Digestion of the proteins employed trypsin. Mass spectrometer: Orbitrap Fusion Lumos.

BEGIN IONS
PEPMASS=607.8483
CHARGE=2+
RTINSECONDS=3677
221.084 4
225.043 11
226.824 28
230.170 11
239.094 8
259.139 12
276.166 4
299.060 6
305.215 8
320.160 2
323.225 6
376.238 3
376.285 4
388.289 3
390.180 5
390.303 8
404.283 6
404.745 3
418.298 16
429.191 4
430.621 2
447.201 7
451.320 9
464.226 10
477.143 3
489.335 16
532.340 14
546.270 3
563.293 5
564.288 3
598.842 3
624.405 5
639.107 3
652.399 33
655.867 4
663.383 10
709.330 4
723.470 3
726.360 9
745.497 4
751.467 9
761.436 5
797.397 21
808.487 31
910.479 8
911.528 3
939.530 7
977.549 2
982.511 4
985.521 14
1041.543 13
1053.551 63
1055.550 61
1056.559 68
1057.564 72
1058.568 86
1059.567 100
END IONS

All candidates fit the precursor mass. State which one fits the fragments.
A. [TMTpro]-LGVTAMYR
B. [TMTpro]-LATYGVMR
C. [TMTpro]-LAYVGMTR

The answer is C. Matched ions (b and y): 2 for A, 4 for B and 11 for C.

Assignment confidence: firm
Matched peaks: y2-NH3 at 259.139, y2 at 276.166, cleaved tag at 305.215, int. YVG at 320.160, y3-NH3 at 390.180, a1 at 390.303, b1 at 418.298, y4-NH3 at 447.201, y4 at 464.226, b2 at 489.335, y5-NH3 at 546.270, y5 at 563.293, prec-H2O++ at 598.842, a3 at 624.405, b3 at 652.399, y6-NH3 at 709.330, a4 at 723.470, y6 at 726.360, b4 at 751.467, y7 at 797.397, b5 at 808.487, a6 at 911.528, b6 at 939.530